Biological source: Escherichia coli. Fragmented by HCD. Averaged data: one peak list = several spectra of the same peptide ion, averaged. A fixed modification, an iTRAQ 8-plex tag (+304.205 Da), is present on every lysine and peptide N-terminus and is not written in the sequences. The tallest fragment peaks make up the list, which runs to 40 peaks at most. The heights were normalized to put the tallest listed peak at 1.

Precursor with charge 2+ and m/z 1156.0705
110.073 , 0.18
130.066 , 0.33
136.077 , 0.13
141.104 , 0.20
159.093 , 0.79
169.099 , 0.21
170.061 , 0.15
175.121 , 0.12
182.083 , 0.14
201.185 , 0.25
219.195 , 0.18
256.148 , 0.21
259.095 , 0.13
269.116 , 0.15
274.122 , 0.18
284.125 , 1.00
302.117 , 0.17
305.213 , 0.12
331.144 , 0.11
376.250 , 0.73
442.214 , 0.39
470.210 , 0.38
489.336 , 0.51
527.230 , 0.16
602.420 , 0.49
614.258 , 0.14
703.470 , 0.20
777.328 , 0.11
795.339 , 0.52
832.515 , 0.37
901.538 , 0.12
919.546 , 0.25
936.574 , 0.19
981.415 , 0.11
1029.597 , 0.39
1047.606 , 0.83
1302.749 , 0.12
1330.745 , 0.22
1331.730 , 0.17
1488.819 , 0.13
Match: ALLTESQPWWPADWGSY
ID confidence: almost certain
PTMs: only the fixed ones; Molecular formula: C103[13C]7H151N24[15N]O30; Calculated mass: 2310.1264 Da; Share of listed intensity explained: 80%; Backbone bonds with an ion: 11 of 16; Stretches of unproven order: P8-W9, P11-G15
Identified fragments: immonium Y (136.077); int. PA-CO (141.104); immonium W (159.093); int. PA (169.099); y1 (182.083); y2 (269.116); int. DW-CO (274.122); int. PAD (284.125); int. DW (302.117); intact tag (305.213); int. WGS (331.144); b1 (376.250); int. WPAD (470.210); b2 (489.336); int. PADWG (527.230); b3 (602.420); int. PADWGS (614.258); b4 (703.470); y7-H2O (777.328); y7 (795.339); b5 (832.515); b6-H2O (901.538); b6 (919.546); y8 (981.415); b7-H2O (1029.597); b7 (1047.606); a9 (1302.749); b9 (1330.745); b9 13C (1331.730)